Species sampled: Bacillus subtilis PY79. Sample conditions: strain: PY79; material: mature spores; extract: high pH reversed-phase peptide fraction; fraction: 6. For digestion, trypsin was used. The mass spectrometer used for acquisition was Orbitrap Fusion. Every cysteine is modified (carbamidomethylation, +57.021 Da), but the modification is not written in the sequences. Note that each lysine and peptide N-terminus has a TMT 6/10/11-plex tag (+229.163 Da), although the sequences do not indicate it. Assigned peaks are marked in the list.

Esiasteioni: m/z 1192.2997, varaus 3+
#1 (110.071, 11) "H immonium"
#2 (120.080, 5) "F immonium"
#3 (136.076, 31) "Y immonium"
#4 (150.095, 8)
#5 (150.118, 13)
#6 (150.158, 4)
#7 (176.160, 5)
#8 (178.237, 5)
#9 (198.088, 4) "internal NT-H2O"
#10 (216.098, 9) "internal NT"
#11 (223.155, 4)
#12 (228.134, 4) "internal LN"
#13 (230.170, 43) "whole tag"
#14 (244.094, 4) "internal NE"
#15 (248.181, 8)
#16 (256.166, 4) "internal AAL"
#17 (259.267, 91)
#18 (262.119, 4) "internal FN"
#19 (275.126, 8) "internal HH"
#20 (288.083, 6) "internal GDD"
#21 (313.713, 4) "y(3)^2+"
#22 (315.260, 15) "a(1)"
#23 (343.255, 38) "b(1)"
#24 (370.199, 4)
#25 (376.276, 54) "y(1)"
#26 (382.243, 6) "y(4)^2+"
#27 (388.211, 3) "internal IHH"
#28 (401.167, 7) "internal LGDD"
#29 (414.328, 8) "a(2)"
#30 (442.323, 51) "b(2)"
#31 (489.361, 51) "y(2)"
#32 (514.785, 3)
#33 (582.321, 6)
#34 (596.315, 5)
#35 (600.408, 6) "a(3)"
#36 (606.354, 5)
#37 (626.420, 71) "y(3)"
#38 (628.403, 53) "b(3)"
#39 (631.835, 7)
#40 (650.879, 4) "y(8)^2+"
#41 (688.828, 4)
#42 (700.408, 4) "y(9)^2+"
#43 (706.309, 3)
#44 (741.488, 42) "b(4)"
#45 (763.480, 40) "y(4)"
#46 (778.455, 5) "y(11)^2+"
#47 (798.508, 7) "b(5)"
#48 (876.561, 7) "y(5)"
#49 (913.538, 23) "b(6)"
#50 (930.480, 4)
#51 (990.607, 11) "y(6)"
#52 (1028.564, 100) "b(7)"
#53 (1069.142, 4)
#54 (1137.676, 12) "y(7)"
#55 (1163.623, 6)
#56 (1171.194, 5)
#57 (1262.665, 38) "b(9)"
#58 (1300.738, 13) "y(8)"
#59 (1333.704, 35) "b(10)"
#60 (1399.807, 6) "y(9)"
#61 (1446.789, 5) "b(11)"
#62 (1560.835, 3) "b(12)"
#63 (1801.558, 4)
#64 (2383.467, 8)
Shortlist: {"LVWLGDDYAALNTNEDGVVYFNIHHIK": "secure, 99%"}
Formula: C160[13C]8H250N38[15N]2O46
Monoisotopic mass: 3573.8662 Da
Mass error: +3.1 ppm
Share of listed intensity explained: 81%
Bond coverage: 21 of 26
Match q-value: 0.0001
Protein's organism: Bacillus subtilis
Neutral mass: 3573.877 Da